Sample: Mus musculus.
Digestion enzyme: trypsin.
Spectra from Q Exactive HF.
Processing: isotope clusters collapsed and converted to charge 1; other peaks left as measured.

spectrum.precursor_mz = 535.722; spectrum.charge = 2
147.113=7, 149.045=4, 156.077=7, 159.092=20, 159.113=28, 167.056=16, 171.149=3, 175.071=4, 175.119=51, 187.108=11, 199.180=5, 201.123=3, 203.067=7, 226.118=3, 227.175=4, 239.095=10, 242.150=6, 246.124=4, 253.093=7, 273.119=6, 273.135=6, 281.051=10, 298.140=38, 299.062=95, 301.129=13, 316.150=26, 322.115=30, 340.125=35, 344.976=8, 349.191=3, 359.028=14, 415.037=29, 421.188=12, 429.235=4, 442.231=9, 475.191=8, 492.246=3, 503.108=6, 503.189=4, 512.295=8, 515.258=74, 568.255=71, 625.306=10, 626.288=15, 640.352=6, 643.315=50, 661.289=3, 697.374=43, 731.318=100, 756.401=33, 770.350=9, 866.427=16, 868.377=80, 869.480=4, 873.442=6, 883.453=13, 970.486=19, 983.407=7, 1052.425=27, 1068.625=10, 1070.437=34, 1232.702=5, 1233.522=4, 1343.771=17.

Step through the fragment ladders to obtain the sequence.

The precursor ion at m/z 535.722 carries charge 2+, so its neutral mass is 1069.429 Da.

y series, reading in from the C-terminus, initial value water plus a proton (19.018):
y1 175.119: +156.101 = R
y3 421.188: +246.069 = a gap that may be D + M (this step gives no order)
y4 568.255: +147.067 = F
y5 731.318: +163.063 = Y
y6 868.377: +137.059 = H
y7 983.407: +115.030 = D
Whole peptide (MH+) minus the last y ion: 87.03 = S

Series: b; read from: N-terminus; start: a proton (1.007):
b2 203.067: +202.060 = a gap that may be A + M, or C + V, or D + S (this step gives no order)
b3 340.125: +137.058 = H
b4 503.189: +163.064 = Y

That gives SDHYF<246.069>R; these steps do not settle the rest.

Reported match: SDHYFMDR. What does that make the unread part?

The gap of 246.069 is MD, calculated 246.067.
Total: 1069.429 Da calculated, 1069.429 Da from the precursor.

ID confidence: confident, 99%
Labelled peaks: {"a2": 175.071, "y1": 175.119, "b2": 203.067, "y2-NH3": 273.119, "b3-H2O": 322.115, "b3": 340.125, "y3": 421.188, "a4": 475.191, "b4": 503.189, "y4": 568.255, "y5": 731.318, "y6": 868.377, "y7": 983.407, "parent": 1070.437}